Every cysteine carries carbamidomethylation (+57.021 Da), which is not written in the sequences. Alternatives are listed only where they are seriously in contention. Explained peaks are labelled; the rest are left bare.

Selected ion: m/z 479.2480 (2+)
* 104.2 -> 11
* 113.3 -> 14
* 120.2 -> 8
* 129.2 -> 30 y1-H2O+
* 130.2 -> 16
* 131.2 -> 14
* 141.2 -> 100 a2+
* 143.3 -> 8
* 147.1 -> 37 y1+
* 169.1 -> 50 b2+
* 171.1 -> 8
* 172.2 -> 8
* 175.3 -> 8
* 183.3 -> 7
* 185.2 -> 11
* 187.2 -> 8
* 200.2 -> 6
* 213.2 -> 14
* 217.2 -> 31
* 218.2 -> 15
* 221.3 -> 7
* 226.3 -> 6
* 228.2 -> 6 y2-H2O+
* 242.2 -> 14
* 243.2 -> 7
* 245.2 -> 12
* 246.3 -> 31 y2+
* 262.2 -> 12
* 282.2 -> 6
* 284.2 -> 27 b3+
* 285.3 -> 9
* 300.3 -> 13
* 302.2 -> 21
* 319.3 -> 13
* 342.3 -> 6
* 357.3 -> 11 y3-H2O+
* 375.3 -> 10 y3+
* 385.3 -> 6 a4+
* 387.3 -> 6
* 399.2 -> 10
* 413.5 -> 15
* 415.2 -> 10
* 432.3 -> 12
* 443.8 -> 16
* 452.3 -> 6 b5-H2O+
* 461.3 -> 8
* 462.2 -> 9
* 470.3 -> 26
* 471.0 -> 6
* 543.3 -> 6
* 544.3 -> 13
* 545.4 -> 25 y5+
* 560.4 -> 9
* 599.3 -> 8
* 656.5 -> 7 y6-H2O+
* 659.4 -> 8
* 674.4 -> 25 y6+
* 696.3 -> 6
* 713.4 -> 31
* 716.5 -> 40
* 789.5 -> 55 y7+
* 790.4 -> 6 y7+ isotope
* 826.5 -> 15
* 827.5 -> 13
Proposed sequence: [Delta:H(2)C(2)]-AADEGLEVK, 0.85 / other, 0.15
PTMs: an acetaldehyde adduct on the N-terminus | Mass error: -0.0 ppm | Observed mass: 956.481 Da

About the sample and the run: This one is from Salmonella phage SPN3US. Sample details: material: cells; medium: M9CA medium with glucose. Enzymatic digestion was performed using trypsin. Analysis was carried out on Orbitrap Fusion Lumos. Low-resolution MS/MS; allow 0.5 m/z on fragment masses.